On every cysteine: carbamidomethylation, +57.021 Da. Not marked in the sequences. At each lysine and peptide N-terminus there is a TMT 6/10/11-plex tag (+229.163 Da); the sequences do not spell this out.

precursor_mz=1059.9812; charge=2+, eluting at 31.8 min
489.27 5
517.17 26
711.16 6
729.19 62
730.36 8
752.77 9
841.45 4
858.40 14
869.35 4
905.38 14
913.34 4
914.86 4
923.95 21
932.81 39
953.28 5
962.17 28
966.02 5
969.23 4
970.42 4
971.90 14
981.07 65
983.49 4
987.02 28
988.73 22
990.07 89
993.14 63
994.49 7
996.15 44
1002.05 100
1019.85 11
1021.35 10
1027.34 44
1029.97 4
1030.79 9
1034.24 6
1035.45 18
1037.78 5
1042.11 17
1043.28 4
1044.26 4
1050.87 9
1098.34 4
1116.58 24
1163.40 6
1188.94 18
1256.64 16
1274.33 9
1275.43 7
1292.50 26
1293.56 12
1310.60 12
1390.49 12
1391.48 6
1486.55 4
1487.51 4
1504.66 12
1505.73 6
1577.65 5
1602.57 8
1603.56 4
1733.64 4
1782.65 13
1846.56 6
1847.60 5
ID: TGEPDEEEGTFRSS(ph)IR (55%); else TGEPDEEEGTFRS(ph)SIR (35%); else TGEPDEEEGT(ph)FRSSIR (5%)
The fragments leave the site open.
Protein match: Phospholemman (Fxyd1, Q9Z239)
Precursor neutral mass: 2117.948 Da
Annotated peaks (top candidate):
489.27 5 a3
517.17 26 b3
711.16 6 b5-H2O
729.19 62 b5
730.36 8 b5 13C
752.77 9 y13-H3PO4++
841.45 4 ?
858.40 14 b6
869.35 4 ?
905.38 14 y8-H3PO4
913.34 4 ?
914.86 4 ?
923.95 21 b15-H3PO4++
932.81 39 ?
953.28 5 ?
962.17 28 ?
966.02 5 ?
969.23 4 b7-H2O
970.42 4 b7-NH3
971.90 14 ?
981.07 65 ?
983.49 4 ?
987.02 28 ?
988.73 22 ?
990.07 89 ?
993.14 63 ?
994.49 7 ?
996.15 44 ?
1002.05 100 ?
1019.85 11 ?
1021.35 10 ?
1027.34 44 ?
1029.97 4 ?
1030.79 9 ?
1034.24 6 ?
1035.45 18 ?
1037.78 5 ?
1042.11 17 ?
1043.28 4 ?
1044.26 4 ?
1050.87 9 precursor-H2O++
1098.34 4 b8-H2O
1116.58 24 b8
1163.40 6 y10-H3PO4
1188.94 18 ?
1256.64 16 b10-H2O
1274.33 9 b10
1275.43 7 b10 13C
1292.50 26 y11-H3PO4
1293.56 12 y11-H3PO4 13C
1310.60 12 ?
1390.49 12 y11
1391.48 6 y11 13C
1486.55 4 ?
1487.51 4 ?
1504.66 12 y13-H3PO4
1505.73 6 ?
1577.65 5 b12
1602.57 8 y13
1603.56 4 y13 13C
1733.64 4 b14-H3PO4
1782.65 13 ?
1846.56 6 b15-H3PO4
1847.60 5 b15-H3PO4 13C

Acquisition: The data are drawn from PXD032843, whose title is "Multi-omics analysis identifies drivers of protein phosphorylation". Material from Mus musculus was analysed. Recorded for this sample: strain: Collaborative Cross strains (mixed in multiplex); material: liver; treatment: fasted 6 hours; extract: Fe-NTA phosphopeptide enrichment; multiplexed samples: male and female mice of 58 Collaborative Cross strains plus pooled reference. For digestion, trypsin was used. Acquired with CID fragmentation. Fragment m/z values are accurate only to about 0.5.